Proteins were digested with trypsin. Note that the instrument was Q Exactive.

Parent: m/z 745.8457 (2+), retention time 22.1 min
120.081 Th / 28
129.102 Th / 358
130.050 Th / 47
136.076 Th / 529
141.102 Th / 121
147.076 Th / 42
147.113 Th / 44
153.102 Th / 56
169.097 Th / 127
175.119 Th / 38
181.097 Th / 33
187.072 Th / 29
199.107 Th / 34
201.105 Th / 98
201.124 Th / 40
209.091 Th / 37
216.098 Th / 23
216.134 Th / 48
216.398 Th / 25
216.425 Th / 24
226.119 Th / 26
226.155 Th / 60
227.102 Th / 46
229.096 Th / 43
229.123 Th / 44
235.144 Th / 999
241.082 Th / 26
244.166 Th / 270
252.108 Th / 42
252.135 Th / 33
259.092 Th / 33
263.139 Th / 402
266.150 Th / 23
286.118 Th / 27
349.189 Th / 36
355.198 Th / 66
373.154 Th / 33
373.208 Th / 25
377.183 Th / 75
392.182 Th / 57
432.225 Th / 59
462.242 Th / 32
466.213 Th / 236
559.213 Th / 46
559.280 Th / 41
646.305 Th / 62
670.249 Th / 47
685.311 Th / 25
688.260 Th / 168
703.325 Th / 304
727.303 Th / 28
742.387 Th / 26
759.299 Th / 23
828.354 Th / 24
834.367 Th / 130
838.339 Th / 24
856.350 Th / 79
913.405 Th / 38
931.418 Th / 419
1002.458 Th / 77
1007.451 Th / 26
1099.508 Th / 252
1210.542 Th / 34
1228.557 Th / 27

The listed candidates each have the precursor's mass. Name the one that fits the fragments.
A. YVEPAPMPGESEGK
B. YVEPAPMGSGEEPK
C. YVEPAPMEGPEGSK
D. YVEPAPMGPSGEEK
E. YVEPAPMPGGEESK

The answer is B. Matched b and y ions stand at 10 for A, 13 for B, 10 for C, 11 for D and 10 for E.

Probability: 0.99
Identified fragments:
m/z 147.11: y1 +K
m/z 244.17: y2 +P
m/z 373.21: y3 +E
m/z 646.31: y6 +SGE
m/z 703.33: y7 +G
m/z 834.37: y8 +M
m/z 931.42: y9 +P
m/z 466.21: y9^2
m/z 1002.46: y10 +A
m/z 1099.51: y11 +P
m/z 1228.56: y12 +E
m/z 263.14: b2 +YV
m/z 392.18: b3 +E
m/z 129.10: y1-H2O
m/z 226.16: y2-H2O
m/z 355.20: y3-H2O
m/z 685.31: y7-H2O
m/z 913.41: y9-H2O
m/z 1210.54: y12-H2O
m/z 235.14: a2
m/z 141.10: int PA-CO
m/z 169.10: int PA
m/z 187.07: int GE
m/z 199.11: int EP-CO
m/z 209.09: int EP-H2O
m/z 227.10: int EP
m/z 241.08: int EE-H2O
m/z 259.09: int EE
m/z 266.15: int PAP
m/z 373.15: int PMGS
m/z 136.08: immonium Y